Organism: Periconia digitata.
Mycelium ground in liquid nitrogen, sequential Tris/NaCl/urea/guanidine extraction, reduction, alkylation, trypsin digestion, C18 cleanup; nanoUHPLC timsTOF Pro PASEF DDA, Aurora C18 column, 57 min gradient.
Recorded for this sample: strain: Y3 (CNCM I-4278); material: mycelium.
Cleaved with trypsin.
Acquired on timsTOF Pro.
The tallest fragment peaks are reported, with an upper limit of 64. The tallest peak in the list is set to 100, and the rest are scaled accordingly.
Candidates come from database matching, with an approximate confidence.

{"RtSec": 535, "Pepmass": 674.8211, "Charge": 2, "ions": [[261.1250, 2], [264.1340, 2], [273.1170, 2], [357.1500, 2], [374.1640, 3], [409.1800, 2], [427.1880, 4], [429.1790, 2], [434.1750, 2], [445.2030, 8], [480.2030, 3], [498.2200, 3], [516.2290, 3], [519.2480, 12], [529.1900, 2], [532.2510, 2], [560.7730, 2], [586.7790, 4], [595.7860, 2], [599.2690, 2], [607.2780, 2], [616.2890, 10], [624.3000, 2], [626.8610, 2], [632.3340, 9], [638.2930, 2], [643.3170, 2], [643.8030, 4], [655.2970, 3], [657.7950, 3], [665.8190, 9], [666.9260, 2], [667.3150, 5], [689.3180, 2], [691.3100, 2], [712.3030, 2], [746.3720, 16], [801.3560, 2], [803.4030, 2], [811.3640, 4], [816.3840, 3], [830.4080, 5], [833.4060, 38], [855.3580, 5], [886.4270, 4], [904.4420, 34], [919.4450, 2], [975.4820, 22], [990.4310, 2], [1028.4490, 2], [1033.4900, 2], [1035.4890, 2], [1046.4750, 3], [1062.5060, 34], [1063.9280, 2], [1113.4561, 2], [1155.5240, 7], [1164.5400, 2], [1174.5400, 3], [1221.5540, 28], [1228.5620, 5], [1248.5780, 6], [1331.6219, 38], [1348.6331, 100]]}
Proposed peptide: TGQSAASNLSEQR (99%)
Calculated mass: 1347.6379 Da | Mass error: -7.6 ppm | Bonds covered: 11 of 12 | Protein: Actin binding protein (PDIGIT_LOCUS5228, A0A9W4XHU7) | Position in protein: 466-478 | Species: Periconia digitata | Measured neutral mass: 1347.628 Da | Residues the ladder does not order: S10-E11
Assigned peaks: 519.25 = y4; 632.33 = y5; 746.37 = y6; 833.41 = y7; 904.44 = y8; 975.48 = y9; 1062.51 = y10; 595.79 = y11++; 624.30 = y12++; 374.16 = b4; 445.20 = b5; 516.23 = b6; 830.41 = b9; 1046.48 = b11; 1174.54 = b12; 816.38 = y7-NH3; 886.43 = y8-H2O; 586.78 = y11-H2O++; 427.19 = b5-H2O; 498.22 = b6-H2O; 1028.45 = b11-H2O; 665.82 = parent-H2O++; 1348.63 = parent; 273.12 = int. GQS